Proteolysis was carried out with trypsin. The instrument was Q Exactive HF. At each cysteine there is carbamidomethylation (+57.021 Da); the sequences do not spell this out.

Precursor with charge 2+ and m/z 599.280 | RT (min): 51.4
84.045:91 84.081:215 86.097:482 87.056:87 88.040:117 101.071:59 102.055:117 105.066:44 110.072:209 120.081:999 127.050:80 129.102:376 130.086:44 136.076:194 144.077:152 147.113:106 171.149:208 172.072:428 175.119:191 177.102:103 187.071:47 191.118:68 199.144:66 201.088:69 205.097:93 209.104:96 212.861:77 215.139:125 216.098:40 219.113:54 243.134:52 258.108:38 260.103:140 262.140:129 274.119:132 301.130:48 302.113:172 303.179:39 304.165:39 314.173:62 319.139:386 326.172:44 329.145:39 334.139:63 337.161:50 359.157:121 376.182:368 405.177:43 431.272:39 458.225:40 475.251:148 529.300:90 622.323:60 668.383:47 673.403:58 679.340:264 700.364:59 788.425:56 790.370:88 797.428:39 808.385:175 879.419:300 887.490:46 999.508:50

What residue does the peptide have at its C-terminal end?
That is lysine (K).

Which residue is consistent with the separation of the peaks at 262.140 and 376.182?
The residue matching the gap of 114.042 is asparagine (N), residue mass 114.043.

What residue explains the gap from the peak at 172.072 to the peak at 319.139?
The gap is 147.067, which matches phenylalanine (F), residue mass 147.068.

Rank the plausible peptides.
NGFAEGFVNDK [very strong, 99%]

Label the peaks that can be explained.
147.113: y1 | 262.140: y2 | 376.182: y3 | 475.251: y4 | 622.323: y5 | 679.340: y6 | 808.385: y7 | 879.419: y8 | 172.072: b2 | 319.139: b3 | 129.102: y1-H2O | 130.086: y1-NH3 | 359.157: y3-NH3 | 458.225: y4-NH3 | 790.370: y7-H2O | 301.130: b3-H2O | 302.113: b3-NH3 | 87.056: a1 | 144.077: a2 | 177.102: int. GF-CO | 187.071: int. EG | 191.118: int. FA-CO | 201.088: int. AE | 205.097: int. GF | 219.113: int. FA | 258.108: int. AEG | 304.165: int. GFV | 329.145: int. VND | 334.139: int. EGF | 405.177: int. GFAE | 84.045: imm. E-H2O | 84.081: imm. K-NH3 | 88.040: imm. D | 102.055: imm. E | 120.081: imm. F

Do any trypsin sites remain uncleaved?
No missed cleavages.

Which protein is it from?
galactosylceramidase (DPMN_165280, A0A9D4IUG5), residues 626 to 636; number of other genes with the same peptide: 1.